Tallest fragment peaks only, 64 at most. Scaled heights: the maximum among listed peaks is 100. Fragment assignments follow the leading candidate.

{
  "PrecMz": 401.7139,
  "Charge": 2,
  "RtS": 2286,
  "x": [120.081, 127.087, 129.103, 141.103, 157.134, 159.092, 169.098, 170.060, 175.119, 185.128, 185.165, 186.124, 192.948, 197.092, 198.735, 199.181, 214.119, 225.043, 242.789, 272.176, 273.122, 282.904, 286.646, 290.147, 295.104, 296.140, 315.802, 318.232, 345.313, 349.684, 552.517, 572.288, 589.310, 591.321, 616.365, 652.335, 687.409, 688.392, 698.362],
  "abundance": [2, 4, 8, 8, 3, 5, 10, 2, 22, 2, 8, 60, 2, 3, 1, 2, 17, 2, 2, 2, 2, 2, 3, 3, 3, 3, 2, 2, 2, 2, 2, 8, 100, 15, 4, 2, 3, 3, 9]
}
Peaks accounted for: [(175.119, "y1+ +R"), (290.147, "y2+ +D"), (589.310, "y4+ +WL"), (214.119, "b2+ +NV"), (273.122, "y2-NH3+"), (572.288, "y4-NH3+"), (286.646, "y4-NH3++"), (197.092, "b2-NH3+"), (186.124, "a2+"), (159.092, "imm(W)")]
Candidate peptides:
#1 NVWLDR (confidence 60%)
Observed mass: 801.413 Da

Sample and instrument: Sampled organism(s): Homo sapiens. The enzyme used for digestion was trypsin. For these spectra the fragmentation method was HCD.